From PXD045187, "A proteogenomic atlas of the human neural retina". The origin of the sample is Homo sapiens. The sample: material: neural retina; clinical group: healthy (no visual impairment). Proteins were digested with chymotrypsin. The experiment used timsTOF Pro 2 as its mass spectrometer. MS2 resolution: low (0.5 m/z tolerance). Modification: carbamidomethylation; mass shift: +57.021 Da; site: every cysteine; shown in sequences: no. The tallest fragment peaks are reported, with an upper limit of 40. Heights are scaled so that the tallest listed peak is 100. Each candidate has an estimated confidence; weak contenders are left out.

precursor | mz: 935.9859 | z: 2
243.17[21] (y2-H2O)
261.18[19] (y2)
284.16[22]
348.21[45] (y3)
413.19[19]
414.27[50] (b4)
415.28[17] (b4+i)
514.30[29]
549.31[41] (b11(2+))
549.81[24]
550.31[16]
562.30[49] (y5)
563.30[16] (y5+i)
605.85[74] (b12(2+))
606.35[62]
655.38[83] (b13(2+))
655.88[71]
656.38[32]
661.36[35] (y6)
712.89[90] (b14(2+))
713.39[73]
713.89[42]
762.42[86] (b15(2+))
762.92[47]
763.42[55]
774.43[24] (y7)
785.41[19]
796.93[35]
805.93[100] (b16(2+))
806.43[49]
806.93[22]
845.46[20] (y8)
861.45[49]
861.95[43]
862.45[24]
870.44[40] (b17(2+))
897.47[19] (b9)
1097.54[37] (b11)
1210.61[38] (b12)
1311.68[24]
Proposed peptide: RVSAPGESIEALVDVSEL
ID confidence: confident
Lower-ranked matches: none in contention
Modified residues: none | Elemental formula: C80H135N21O30 | Intensity explained: 54% | Backbone bonds with an ion: 10 of 17 | Source protein: Protein AHNAK2 (AHNAK2, Q8IVF2) | Neutral mass: 1869.957 Da | Residues the ladder does not order: R1-A4, P5-I9